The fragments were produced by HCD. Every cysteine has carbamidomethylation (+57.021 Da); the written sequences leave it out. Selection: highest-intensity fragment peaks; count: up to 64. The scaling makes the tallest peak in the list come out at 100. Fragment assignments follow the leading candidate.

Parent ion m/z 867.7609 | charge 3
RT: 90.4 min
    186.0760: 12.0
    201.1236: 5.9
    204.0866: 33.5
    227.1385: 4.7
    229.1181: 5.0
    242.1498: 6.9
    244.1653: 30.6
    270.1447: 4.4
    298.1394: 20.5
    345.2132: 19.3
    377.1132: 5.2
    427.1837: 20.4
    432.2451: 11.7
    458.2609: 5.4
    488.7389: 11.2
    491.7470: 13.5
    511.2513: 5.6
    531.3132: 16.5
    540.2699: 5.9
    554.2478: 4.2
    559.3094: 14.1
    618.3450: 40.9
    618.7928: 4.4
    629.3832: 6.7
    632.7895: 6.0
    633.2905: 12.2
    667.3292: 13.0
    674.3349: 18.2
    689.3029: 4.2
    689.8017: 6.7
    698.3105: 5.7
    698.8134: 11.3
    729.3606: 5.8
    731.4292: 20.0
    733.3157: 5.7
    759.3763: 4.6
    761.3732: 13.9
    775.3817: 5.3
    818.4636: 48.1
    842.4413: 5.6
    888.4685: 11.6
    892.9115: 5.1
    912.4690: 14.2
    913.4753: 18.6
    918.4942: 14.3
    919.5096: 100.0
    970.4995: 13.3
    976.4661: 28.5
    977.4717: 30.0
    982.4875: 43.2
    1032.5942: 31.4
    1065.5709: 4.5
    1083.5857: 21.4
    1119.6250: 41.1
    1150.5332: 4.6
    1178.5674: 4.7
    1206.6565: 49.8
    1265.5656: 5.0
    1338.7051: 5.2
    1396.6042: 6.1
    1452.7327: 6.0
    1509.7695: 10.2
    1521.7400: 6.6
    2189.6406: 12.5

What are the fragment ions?
244.1653 y2+ +PK
345.2132 y3+ +T
432.2451 y4+ +S
531.3132 y5+ +V
618.3450 y6+ +S
731.4292 y7+ +L
818.4636 y8+ +S
919.5096 y9+ +T
1032.5942 y10+ +L
1119.6250 y11+ +S
1206.6565 y12+ +S
458.2609 b4+
559.3094 b5+ +T
674.3349 b6+ +D
775.3817 b7+ +T
888.4685 b8+ +L
1150.5332 b10+ +M[Oxidation]D
632.7895 b11++ +N
698.3105 b12++ +M
227.1385 y2-NH3+
689.3029 b12-H2O++
689.8017 b12-NH3++
733.3157 b13-NH3++
201.1236 int(SL)
229.1181 int(DL)
377.1132 int(M[Oxidation]DN)

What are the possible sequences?
TKDLTDTLM[Oxidation]DNMSSLTSLSVSTPK
Probability correct: 0.98
Runners-up: n/a

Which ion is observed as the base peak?
Identity of m/z 919.5096: y9+ - the last 9 residues (TSLSVSTPK), charge 1+.

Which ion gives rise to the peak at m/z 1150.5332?
The ion at m/z 1150.5332 is b10+, corresponding to the first 10 residues (TKDLTDTLMD), charge 1+.

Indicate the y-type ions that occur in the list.
y2, y3, y4, y5, y6, y7, y8, y9, y10, y11 and y12.